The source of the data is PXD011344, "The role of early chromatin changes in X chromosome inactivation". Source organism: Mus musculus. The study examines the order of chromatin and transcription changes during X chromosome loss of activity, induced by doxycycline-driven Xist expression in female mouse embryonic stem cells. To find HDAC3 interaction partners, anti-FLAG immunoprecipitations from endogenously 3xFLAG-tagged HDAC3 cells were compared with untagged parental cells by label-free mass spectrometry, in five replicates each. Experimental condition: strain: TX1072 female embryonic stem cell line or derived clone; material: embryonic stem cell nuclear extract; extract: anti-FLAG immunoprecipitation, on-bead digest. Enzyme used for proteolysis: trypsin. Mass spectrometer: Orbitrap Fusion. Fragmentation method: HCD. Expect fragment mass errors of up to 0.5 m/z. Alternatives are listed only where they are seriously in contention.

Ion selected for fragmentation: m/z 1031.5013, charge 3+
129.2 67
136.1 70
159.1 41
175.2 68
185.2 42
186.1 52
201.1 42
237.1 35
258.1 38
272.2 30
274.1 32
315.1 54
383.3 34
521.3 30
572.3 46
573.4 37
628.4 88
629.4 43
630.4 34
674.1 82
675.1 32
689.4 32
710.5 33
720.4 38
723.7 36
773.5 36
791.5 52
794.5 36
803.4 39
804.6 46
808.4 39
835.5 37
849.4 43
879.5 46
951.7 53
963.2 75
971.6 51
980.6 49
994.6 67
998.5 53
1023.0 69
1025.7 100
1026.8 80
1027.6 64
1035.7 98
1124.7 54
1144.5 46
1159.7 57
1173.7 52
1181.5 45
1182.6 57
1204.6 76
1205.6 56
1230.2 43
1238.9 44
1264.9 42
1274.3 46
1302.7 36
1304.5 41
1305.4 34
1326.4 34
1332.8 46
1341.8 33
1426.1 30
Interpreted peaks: y1 +R at 175.2 | y2 +V at 274.1 | y5 +HWL at 710.5 | y9 at 1204.6 | y21(2+) at 1304.5 | b2 +NA at 186.1 | b3 +E at 315.1 | precursor-H2O(3+) at 1025.7 | Y immonium at 136.1 | W immonium at 159.1 | y9 iso1 at 1205.6
Sequences that fit:
- NAEIGN(deam)KDFELDVLEEAYTTEHWLVR (leaning)
- NAEIGNKDFELDVLEEAYTTEHWLVR selected as M+1 (doubtful)
The 1 Da shift has two readings: isotope or deamidation.
Observed mass: 3091.482 Da